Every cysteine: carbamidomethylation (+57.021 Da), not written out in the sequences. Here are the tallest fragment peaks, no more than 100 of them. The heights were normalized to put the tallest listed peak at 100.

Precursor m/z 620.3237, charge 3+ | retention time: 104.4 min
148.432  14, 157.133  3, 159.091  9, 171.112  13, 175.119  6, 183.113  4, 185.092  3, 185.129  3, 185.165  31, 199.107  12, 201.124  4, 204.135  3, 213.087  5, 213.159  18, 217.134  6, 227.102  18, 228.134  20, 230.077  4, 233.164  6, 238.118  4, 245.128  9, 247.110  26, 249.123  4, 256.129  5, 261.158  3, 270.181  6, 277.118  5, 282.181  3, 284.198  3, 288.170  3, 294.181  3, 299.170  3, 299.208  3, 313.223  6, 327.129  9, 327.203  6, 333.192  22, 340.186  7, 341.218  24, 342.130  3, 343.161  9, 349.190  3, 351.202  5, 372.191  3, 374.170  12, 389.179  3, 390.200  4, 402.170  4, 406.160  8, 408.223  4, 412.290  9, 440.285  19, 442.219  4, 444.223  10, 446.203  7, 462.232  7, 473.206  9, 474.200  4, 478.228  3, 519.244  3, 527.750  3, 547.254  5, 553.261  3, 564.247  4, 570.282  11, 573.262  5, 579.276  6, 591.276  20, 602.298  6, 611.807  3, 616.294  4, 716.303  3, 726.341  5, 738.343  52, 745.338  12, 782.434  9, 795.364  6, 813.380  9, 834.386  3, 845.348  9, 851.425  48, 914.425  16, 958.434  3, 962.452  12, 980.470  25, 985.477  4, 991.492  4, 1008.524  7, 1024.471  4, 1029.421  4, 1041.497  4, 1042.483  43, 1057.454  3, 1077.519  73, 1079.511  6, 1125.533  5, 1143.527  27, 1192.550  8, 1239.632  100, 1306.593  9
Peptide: IVAGVLNN[+0.9840]PELFEEWK - 90%; or IVAGVLN[+0.9840]NPELFEEWK - 10%
Chemical formula: C87H131N19O26
Monoisotopic mass: 1857.9513 Da
Explained intensity: 49%
Bonds covered: 13 of 15
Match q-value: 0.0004
Protein: aspartate transaminase (g.39573, A0A1B6EL05)
Neutral mass: 1857.949 Da
Residues whose order the peaks leave open: I1-V2, W15-K16
Fragment annotation (top candidate): imm. W = 159.091 | a2 = 185.165 | b2 = 213.159 | int. VAG = 228.134 | int. GVL = 270.181 | b3 = 284.198 | a4 = 313.223 | int. NN[+0.9840]P = 327.129 | int. VLN = 327.203 | y2 = 333.192 | int. PEL = 340.186 | b4 = 341.218 | int. N[+0.9840]PE = 342.130 | int. LNN[+0.9840] = 343.161 | int. ELF-H2O = 372.191 | int. ELF = 390.200 | int. FEE = 406.160 | a5 = 412.290 | b5 = 440.285 | y3-H2O = 444.223 | y3 = 462.232 | int. ELFE = 519.244 | y4-H2O = 573.262 | y4 = 591.276 | int. PELFE = 616.294 | y5 = 738.343 | int. PELFEE = 745.338 | b8 = 782.434 | y6 = 851.425 | y7-H2O = 962.452 | y7 = 980.470 | b10 = 1008.524 | y8 = 1077.519 | y9 = 1192.550 | y10 = 1306.593

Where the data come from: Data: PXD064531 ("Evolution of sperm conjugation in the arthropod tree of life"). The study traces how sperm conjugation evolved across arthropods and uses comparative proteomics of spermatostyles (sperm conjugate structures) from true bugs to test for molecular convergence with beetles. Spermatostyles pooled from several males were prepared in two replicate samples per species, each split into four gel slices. Sample details: organism: Cuerna striata; material: spermatostyles (pooled from several males); extract: SDS-PAGE gel slice, in-gel tryptic digest; fraction: gel slice 3. Proteolytic enzyme: trypsin. Instrument used: Orbitrap Fusion Lumos.